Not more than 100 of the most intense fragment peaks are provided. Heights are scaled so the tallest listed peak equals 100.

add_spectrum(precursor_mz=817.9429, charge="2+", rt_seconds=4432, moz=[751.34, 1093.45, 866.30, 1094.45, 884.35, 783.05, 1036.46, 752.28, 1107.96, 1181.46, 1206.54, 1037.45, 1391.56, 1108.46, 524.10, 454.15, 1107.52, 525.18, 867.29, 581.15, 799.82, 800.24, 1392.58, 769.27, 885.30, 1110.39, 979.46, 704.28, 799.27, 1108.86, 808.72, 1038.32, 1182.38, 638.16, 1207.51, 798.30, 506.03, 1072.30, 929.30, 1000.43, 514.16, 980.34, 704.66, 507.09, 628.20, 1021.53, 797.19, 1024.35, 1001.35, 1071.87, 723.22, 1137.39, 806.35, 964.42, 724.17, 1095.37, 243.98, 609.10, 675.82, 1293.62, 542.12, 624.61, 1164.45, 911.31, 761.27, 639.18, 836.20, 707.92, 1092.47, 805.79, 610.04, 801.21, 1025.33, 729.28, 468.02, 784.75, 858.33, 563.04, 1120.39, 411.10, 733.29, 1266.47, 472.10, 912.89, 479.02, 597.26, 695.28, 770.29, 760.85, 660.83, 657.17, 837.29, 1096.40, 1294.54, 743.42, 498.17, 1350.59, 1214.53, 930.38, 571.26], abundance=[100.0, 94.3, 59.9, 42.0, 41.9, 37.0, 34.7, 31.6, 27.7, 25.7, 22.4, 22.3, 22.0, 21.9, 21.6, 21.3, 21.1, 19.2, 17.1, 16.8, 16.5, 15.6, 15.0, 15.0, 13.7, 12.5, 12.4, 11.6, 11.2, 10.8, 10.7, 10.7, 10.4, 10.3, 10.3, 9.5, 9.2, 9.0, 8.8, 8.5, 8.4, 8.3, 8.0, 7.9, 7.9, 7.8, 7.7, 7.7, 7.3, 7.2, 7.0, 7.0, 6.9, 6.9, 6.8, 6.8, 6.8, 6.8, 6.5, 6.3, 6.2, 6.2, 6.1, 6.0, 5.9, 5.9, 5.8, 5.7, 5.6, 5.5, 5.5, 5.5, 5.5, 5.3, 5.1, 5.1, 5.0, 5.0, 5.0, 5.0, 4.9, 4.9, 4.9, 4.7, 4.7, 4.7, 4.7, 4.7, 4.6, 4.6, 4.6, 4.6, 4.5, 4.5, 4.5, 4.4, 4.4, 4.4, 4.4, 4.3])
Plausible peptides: {"GAVGGSLGGLDPEAPLPK": "medium", "GGIGGSLGGLDPEAPLPK": "very low"}
Measured neutral mass: 1633.871 Da
Matched peaks (first sequence): y7+ = 751.34 | y11+ = 1093.45 | y8+ = 866.30 | y11+ isotope = 1094.45 | b11+ = 884.35 | y10+ = 1036.46 | y7+ isotope = 752.28 | b14+ = 1181.46 | y12+ = 1206.54 | y10+ isotope = 1037.45 | b16+ = 1391.56 | b7-H2O+ = 524.10 | y4+ = 454.15 | y5+ = 525.18 | y8+ isotope = 867.29 | b8-H2O+ = 581.15 | b16+ isotope = 1392.58 | b10+ = 769.27 | b11+ isotope = 885.30 | b13+ = 1110.39 | y9+ = 979.46 | y15++ = 704.28 | p-H2O++ = 808.72 | b14+ isotope = 1182.38 | b9-H2O+ = 638.16 | y12+ isotope = 1207.51 | a7+ = 514.16 | y9+ isotope = 980.34 | a9+ = 628.20 | y2+ = 243.98 | y14++ = 675.82 | y13+ = 1293.62 | b7+ = 542.12 | b13-H2O+ = 1092.47 | b6-H2O+ = 411.10 | y7-H2O+ = 733.29 | b10+ isotope = 770.29 | y13+ isotope = 1294.54 | y14+ = 1350.59 | a8+ = 571.26

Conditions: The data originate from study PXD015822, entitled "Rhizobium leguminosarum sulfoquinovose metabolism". Species: Rhizobium cf. leguminosarum. Proteins were proteolysed with trypsin. Instrument and fragmentation method: LTQ Orbitrap Elite, CID. Low-resolution MS/MS; allow 0.5 m/z on fragment masses.